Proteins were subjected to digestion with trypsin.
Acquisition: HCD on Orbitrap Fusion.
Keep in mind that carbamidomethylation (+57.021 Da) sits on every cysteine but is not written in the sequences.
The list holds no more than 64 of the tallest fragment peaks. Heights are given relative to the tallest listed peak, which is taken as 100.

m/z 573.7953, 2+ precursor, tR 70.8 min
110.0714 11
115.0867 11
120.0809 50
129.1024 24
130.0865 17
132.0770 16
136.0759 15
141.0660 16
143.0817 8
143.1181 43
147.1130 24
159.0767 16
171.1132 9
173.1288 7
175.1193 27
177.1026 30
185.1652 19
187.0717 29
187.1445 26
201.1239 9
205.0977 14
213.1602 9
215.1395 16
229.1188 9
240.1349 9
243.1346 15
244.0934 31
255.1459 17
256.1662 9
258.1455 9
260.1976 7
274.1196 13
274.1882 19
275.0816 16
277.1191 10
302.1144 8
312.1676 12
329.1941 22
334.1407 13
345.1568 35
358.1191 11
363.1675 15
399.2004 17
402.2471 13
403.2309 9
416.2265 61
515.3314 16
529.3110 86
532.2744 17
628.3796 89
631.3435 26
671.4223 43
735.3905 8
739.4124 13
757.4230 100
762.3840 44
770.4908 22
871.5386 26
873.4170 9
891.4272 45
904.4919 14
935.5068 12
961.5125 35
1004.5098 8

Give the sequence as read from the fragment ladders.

For precursor m/z 573.7953 and charge 2+: neutral mass 1145.576 Da.

y ladder, starting at 19.018 for water plus a proton, read from the C-terminus:
y1 175.1193: +156.1015 = R
y2 274.1882: +99.0689 = V
y3 403.2309: +129.0427 = E
y4 532.2744: +129.0435 = E
y5 631.3435: +99.0691 = V
y6 762.3840: +131.0405 = M
y7 891.4272: +129.0432 = E
y8 1004.5098: +113.0826 = L/I
MH+ - last y ion: 142.07 = maybe A + A

b series, read from the N-terminus, starting from a proton (1.007):
b2 143.0817: +142.0744 = maybe A + A
b3 256.1662: +113.0845 = L/I

Result: [142.0744 Da]LEMVEEVR, incomplete where a mass is shown. L is written for L/I.

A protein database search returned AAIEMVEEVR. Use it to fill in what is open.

142.0744: AA, 142.074 by calculation
The peptide's calculated mass is 1145.575 Da.

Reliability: 0.99
Ion assignments:
175.1193  y1
274.1882  y2
403.2309  y3
532.2744  y4
631.3435  y5
762.3840  y6
891.4272  y7
1004.5098  y8
143.0817  b2
256.1662  b3
115.0867  a2
Looks chimeric with: ADGFEVISGPR, 2+, precursor 574.29. Ions: b2 187.0717, b3 244.0934, y3 329.1941, y4 416.2265, y5 529.3110, y6 628.3796, y7 757.4230, y8 904.4919, y9 961.5125